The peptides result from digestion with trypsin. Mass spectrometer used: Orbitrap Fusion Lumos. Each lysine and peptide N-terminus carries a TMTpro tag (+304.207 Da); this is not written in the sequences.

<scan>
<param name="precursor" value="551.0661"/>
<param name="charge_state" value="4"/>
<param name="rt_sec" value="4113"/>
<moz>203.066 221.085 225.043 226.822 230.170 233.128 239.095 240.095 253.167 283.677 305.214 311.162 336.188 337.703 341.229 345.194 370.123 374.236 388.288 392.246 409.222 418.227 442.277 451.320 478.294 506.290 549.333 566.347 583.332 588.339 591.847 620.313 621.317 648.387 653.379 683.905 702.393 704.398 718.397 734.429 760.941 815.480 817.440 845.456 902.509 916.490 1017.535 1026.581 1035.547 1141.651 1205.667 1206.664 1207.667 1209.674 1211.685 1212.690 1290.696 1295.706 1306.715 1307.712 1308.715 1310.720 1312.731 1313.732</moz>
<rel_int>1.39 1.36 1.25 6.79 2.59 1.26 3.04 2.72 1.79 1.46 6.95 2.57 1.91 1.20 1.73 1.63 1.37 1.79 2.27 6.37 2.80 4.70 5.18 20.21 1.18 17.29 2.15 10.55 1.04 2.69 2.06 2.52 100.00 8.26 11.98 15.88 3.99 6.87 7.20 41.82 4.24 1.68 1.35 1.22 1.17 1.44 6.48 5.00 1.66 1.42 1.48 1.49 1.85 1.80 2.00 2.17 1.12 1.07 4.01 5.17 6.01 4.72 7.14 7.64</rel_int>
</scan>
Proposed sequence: SNDITALRPYLSDK
Estimated confidence: 0.99
Could also be: n/a
Molecular formula: C85[13C]14H163N21[15N]4O30
Error: +0.2 ppm
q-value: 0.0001
Peaks accounted for: 203.066 [internal SD]; 283.677 [y2++]; 305.214 [cleaved tag]; 341.229 [internal ALR]; 392.246 [b1]; 442.277 [internal TALR]; 451.320 [y1]; 478.294 [a2]; 506.290 [b2]; 566.347 [y2]; 583.332 [y7-NH3++]; 588.339 [b8++]; 591.847 [y7++]; 621.317 [b3]; 648.387 [y8++]; 653.379 [y3]; 683.905 [y9++]; 718.397 [b10++]; 734.429 [y10++]; 817.440 [b5-H2O]; 1026.581 [y6]